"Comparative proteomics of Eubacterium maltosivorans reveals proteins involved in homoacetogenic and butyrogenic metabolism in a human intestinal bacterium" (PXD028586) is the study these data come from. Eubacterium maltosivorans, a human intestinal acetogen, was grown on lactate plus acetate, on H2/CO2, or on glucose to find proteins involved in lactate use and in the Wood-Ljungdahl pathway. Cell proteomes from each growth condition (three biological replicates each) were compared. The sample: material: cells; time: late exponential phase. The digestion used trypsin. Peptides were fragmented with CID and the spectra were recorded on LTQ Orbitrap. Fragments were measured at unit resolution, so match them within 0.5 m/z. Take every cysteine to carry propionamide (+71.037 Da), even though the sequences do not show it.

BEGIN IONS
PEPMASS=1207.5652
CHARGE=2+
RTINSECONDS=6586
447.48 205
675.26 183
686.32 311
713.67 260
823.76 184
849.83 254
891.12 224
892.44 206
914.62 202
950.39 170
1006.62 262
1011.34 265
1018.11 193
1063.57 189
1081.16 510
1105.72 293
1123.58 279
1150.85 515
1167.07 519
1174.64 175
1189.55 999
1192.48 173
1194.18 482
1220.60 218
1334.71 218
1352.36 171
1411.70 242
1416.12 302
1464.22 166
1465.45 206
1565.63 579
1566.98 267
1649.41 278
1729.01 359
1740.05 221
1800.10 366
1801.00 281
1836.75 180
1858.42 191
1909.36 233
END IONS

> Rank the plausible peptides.
NKGEWAYTMIDVDSEVESNVK
Certainty: high
Competing matches: none close

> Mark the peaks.
y4 at 447.48, y6 at 675.26, y9 at 1006.62, y10 at 1105.72, y11 at 1220.60, y14 at 1565.63, y15 at 1729.01, y16 at 1800.10, y20(2+) at 1150.85, b6 at 686.32, b8 at 950.39, b15 at 1740.05, b9-H2O at 1063.57, y16+i at 1801.00

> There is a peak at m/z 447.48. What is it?
The peak at m/z 447.48 comes from y4, that is, the last 4 residues (SNVK), charge 1+.

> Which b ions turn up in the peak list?
b6, b8 and b15.

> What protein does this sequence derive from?
D-3-phosphoglycerate dehydrogenase (CPZ25_016590, A0A4P9CDB3), residues 353 to 373.